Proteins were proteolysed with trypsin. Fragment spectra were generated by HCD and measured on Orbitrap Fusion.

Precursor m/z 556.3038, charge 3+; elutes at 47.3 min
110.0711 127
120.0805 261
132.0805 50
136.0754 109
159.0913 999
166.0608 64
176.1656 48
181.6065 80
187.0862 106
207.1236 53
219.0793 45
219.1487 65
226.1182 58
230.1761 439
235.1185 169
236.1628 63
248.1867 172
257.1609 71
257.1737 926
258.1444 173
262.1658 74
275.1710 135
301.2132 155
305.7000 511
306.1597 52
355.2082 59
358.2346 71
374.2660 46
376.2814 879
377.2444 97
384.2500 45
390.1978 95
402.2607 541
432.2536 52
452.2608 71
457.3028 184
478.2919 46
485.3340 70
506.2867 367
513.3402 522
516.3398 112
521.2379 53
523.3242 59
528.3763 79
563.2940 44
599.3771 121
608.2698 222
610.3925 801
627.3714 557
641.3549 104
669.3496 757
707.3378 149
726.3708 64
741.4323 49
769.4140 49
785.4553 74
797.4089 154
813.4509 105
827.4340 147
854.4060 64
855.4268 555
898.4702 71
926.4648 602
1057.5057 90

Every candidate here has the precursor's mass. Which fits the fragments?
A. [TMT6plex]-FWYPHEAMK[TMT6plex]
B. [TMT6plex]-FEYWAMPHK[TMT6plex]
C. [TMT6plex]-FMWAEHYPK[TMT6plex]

Option: B; peptide: [TMT6plex]-FEYWAMPHK[TMT6plex].

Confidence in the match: firm, 99%
Fragment ions: imm(W) 159.0913, y2++ 257.1737, y1+ 376.2814, y3+ 610.3925, b3+ 669.3496, b5+ 926.4648, b4+ 855.4268, y2+ 513.3402, y3++ 305.7000, b2+ 506.2867, imm(F) 120.0805, a4+ 827.4340, imm(H) 110.0711, imm(Y) 136.0754, a3+ 641.3549, b1+ 377.2444, b6+ 1057.5057, a5+ 898.4702, y4+ 741.4323, a2+ 478.2919